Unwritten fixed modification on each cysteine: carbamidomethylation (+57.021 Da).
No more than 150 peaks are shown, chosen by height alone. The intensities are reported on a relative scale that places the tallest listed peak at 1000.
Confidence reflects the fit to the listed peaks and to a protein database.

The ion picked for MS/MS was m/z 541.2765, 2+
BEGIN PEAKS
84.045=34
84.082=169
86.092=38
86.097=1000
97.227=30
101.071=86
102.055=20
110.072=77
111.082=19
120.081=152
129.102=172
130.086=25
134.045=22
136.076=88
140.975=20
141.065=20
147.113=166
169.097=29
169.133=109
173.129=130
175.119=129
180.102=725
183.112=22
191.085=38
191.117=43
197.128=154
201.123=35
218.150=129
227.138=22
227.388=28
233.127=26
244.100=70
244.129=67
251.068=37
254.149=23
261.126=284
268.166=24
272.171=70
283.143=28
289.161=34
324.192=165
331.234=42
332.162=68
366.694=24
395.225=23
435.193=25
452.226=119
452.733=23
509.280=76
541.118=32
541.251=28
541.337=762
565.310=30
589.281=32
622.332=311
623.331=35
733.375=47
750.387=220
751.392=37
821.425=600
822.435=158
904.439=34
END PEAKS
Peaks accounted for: {"86.097": "imm L/I", "821.425": "y7", "622.332": "y5", "261.126": "b2", "750.387": "y6", "822.435": "y7 isotope", "197.128": "b2-CH4SO", "175.119": "y1", "452.226": "y3", "136.076": "imm Y", "101.071": "imm Q", "509.280": "precursor-CH4SO++", "332.162": "b3", "751.392": "y6 isotope", "623.331": "y5 isotope", "289.161": "y2", "84.045": "imm Q-NH3", "565.310": "y4", "435.193": "y3-NH3", "268.166": "b3-CH4SO"}
First choice: LM(+15.99)AQGLYNR [high]
PTMs: oxidation on M2; Elemental formula: C46H76N14O14S; Theoretical neutral mass: 1080.5386 Da; Precursor mass error: -0.2 ppm; Intensity explained: 48%; From protein: Outer membrane efflux protein (MXAN_4176, Q1D4S2); Position in protein: 291-299; Neutral mass: 1080.538 Da; Order not shown by the fragments: L1-M2

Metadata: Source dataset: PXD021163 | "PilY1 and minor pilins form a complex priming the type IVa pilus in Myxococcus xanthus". The sample material stems from Myxococcus xanthus DK 1622. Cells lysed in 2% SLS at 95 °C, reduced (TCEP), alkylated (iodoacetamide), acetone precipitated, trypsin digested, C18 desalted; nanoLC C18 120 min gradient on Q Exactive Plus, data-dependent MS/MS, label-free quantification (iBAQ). Recorded for this sample: strain: DK1622 derivative. Protein cleavage by trypsin.